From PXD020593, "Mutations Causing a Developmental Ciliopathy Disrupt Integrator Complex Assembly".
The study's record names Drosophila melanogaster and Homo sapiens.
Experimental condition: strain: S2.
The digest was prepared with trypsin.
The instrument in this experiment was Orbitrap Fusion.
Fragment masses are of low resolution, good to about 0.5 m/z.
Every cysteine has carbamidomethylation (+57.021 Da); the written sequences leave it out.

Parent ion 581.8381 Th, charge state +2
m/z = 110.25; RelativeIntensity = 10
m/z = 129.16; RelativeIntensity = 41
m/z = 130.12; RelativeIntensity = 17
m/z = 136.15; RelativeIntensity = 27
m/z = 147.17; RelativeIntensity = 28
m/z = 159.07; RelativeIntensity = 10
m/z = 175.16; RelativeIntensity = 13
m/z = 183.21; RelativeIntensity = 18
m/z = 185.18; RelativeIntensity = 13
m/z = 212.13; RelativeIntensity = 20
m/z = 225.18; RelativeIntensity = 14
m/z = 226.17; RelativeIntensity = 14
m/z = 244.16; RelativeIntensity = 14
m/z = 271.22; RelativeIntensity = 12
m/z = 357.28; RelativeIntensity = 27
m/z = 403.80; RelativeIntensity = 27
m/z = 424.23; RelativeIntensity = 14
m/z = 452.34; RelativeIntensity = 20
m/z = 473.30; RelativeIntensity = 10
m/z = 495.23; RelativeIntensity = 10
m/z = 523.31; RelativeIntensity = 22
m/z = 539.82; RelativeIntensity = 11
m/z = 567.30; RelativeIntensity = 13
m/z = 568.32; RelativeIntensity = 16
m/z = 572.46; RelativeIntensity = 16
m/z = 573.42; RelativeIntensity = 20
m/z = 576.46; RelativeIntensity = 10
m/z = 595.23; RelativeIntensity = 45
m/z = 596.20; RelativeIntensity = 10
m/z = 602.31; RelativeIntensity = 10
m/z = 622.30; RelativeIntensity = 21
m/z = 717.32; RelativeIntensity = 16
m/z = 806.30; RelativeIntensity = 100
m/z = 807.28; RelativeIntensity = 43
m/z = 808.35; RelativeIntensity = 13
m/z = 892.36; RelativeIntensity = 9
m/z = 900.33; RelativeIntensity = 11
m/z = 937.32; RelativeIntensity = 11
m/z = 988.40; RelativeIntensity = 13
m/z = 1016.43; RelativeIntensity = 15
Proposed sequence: NRPQVPNPIK (prob. 99%)
Chemical formula: C51H87N17O14; Error: -0.2 ppm; Intensity explained: 50%; Backbone bonds with an ion: 5 of 9; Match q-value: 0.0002; Precursor neutral mass: 1161.662 Da; Order not fixed by the main ion series: N1-R2, P3-V5, P6-N7
What each peak is: {"y1 +K": 147.17, "y3 +PI": 357.28, "y5 +PN": 568.32, "y8 +PQV": 892.36, "b2 +NR": 271.22, "b5 +PQV": 595.23, "b7 +PN": 806.30, "b7 2+": 403.80, "b8 2+ +P": 452.34, "b9 +I": 1016.43, "y1-H2O": 129.16, "b5 M+1": 596.20, "b7 M+1": 807.28}